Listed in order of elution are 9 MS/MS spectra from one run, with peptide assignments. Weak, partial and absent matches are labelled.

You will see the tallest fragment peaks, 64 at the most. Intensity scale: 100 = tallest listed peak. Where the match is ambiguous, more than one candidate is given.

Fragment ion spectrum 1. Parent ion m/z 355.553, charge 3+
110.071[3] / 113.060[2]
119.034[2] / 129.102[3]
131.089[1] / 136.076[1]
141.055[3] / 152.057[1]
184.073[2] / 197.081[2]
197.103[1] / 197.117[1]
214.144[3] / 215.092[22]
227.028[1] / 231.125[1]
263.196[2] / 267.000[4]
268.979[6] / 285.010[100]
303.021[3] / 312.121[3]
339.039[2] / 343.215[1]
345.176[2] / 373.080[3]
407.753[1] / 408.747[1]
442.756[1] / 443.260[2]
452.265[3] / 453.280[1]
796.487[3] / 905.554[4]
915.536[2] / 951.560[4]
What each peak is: none made
Suggested sequence: no confident match

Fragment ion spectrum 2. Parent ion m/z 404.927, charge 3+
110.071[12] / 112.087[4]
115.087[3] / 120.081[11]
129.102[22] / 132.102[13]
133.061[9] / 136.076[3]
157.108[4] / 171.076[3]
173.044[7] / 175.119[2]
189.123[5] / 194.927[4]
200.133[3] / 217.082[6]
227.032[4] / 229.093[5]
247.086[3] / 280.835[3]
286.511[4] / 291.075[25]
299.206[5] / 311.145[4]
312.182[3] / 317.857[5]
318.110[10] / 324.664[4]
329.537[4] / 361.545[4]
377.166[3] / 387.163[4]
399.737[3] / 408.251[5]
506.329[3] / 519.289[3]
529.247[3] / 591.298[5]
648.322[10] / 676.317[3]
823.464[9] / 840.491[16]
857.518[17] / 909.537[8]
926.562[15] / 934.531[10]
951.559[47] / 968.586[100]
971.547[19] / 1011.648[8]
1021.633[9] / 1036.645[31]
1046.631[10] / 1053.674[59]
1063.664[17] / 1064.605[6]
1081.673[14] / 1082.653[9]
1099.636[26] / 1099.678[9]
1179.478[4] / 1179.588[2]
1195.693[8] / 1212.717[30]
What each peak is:
b7 968.586
a8 1053.674
b7-NH3 951.559
b8-H2O 1063.664
b6 840.491
b8 1081.673
y1 132.102
b6-NH3 823.464
b4++ 299.206
b2++ 157.108
imm. R-NH3 112.087
Suggested sequence: RRKRENKIL
Match confidence: good
Also possible: nothing close
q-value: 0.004

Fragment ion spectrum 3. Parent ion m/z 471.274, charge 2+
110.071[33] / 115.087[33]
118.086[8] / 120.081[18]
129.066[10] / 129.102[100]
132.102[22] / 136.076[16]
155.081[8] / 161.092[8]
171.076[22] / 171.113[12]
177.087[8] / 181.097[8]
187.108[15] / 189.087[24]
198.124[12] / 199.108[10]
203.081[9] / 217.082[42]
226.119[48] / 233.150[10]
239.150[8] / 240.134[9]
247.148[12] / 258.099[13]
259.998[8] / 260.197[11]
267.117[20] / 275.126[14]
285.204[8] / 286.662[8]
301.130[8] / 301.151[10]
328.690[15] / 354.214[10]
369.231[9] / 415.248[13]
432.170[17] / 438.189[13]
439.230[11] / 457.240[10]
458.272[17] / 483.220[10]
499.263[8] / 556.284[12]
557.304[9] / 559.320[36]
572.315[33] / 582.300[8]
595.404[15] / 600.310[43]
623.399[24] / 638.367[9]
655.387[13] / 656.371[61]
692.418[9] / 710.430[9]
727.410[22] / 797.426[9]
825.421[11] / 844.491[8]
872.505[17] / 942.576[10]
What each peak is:
b2 226.119
y1 132.102
a2 198.124
y2 260.197
b4 483.220
y7 844.491
Suggested sequence: PQEQKAKI
Match confidence: tentative
Also possible: nothing close

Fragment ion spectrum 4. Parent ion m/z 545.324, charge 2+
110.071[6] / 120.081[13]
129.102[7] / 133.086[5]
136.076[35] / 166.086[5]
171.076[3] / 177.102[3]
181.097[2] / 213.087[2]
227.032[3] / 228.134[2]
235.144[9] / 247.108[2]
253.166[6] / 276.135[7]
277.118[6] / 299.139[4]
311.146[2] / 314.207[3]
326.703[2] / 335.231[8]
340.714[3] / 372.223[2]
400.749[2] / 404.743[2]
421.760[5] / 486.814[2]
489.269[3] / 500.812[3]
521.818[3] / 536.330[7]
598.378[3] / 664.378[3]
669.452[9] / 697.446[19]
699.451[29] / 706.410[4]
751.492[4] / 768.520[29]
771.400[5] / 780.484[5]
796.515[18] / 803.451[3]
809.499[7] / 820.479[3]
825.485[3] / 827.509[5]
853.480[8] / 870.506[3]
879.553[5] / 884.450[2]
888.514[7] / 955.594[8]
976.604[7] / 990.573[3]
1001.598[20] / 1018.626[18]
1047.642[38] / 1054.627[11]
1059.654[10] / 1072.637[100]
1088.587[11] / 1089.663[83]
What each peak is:
imm. Y 136.076
y6 699.451
a2 235.144
parent-H2O++ 536.330
y7-H2O 809.499
y7 827.509
y8 990.573
Suggested sequence: VYQPKRSVL
Match confidence: tentative
Also possible: nothing close

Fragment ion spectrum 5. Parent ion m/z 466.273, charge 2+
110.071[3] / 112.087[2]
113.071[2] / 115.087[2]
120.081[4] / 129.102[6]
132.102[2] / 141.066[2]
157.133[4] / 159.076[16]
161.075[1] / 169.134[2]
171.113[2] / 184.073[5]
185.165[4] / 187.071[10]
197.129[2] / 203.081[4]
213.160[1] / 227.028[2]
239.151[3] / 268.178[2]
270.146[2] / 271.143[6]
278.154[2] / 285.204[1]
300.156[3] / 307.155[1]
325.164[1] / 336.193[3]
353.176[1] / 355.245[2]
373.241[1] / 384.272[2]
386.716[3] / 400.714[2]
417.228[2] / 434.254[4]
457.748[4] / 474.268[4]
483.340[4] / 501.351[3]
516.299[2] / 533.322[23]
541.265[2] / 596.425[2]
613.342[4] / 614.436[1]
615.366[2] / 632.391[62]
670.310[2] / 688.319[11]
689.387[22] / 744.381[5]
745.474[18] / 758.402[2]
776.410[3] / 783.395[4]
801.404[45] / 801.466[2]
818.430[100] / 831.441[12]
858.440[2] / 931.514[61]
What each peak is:
y5 632.391
y4 533.322
y6 745.474
a2 159.076
b2 187.071
y3 434.254
internal VVRK 483.340
b3 300.156
y2 278.154
internal VVR 355.245
y3-NH3 417.228
imm. R-NH3 112.087
y4-NH3 516.299
internal VRK 384.272
y5-NH3 615.366
y6++ 373.241
Suggested sequence: DAIVVRKM
Match confidence: good
Also possible: nothing close
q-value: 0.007

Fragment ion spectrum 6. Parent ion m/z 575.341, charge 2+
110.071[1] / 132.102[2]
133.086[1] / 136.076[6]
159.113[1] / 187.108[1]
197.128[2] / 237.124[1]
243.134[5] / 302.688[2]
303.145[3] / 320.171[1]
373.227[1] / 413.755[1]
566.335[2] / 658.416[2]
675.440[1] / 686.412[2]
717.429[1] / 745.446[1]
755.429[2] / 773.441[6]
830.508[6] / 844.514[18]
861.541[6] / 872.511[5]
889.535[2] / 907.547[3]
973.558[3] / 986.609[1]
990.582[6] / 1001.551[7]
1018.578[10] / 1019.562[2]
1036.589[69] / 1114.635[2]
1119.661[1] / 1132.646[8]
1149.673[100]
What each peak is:
parent 1149.673
b8 1018.578
b8-NH3 1001.551
a8 990.582
b6-NH3 773.441
a7 861.541
y7 830.508
imm. Y 136.076
b7-NH3 872.511
y2-H2O 243.134
b2-NH3 303.145
b7 889.535
y1 132.102
parent-H2O++ 566.335
b4++ 302.688
b5-NH3 686.412
y8 986.609
b2 320.171
Suggested sequence: YRKRVSVEL
Match confidence: good
Also possible: nothing close
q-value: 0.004

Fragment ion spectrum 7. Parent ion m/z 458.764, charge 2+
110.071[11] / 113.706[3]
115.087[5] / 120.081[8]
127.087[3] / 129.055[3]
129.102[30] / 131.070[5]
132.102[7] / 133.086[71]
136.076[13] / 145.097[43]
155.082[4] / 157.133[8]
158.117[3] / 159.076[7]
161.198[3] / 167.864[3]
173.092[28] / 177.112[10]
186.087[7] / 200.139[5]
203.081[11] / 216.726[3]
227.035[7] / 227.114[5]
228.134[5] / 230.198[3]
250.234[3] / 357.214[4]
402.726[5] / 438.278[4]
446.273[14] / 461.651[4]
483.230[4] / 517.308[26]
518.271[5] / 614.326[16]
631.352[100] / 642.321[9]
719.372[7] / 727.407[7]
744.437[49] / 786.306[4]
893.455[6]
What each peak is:
y6 631.352
y7 744.437
a2 145.097
b2 173.092
y5 517.308
y6-NH3 614.326
y4 446.273
y1 132.102
internal AS 159.076
internal NA 186.087
y7-NH3 727.407
internal IN 228.134
internal IN-CO 200.139
b2-H2O 155.082
Suggested sequence: TAINASRAL
Match confidence: firm
Also possible: nothing close
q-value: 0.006

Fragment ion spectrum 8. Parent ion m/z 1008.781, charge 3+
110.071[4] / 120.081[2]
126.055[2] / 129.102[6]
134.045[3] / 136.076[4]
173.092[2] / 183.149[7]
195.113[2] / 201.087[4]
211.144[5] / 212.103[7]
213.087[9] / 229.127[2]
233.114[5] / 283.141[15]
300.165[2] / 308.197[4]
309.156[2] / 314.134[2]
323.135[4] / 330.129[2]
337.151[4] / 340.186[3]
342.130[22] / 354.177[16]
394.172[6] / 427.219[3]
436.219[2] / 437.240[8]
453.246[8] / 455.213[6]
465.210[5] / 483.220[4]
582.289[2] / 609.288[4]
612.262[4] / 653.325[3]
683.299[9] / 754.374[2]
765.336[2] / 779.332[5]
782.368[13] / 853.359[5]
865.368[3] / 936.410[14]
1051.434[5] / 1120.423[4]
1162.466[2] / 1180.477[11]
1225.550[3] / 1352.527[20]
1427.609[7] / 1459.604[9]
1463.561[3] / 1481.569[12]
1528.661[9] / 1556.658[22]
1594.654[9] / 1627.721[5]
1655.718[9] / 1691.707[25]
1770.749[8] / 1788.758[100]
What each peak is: none made
Suggested sequence: not identified

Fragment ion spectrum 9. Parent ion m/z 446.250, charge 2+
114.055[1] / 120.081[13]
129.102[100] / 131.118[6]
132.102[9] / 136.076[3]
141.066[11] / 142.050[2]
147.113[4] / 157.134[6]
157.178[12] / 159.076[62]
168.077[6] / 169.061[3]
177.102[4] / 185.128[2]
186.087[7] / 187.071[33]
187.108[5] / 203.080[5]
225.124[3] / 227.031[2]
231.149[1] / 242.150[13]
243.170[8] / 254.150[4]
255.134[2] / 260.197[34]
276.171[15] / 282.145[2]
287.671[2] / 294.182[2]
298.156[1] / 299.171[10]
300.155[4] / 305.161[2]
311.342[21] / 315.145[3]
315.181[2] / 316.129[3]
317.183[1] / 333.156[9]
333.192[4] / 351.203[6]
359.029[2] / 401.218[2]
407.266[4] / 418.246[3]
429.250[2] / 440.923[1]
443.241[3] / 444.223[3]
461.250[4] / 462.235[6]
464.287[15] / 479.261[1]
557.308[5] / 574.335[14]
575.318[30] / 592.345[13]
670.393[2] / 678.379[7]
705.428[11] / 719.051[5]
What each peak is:
a2 159.076
y2 260.197
b2 187.071
y5-NH3 575.318
y4 464.287
internal FK 276.171
imm. F 120.081
internal LQ 242.150
y5 592.345
y6 705.428
internal LQG 299.171
internal QGF 333.156
y1 132.102
y2-NH3 243.170
internal QG 186.087
internal AL-CO 157.134
internal QGFK 461.250
internal GFK 333.192
y3 407.266
b3 300.155
b2-H2O 169.061
internal AL 185.128
b3-H2O 282.145
Suggested sequence: DALQGFKI
Match confidence: firm
Also possible: nothing close
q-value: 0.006

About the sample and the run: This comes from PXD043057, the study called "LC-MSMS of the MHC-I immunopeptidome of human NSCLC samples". Sample organism: Homo sapiens. A protease was not used on the sample before the peptides were measured. Acquisition was done on orbitrap.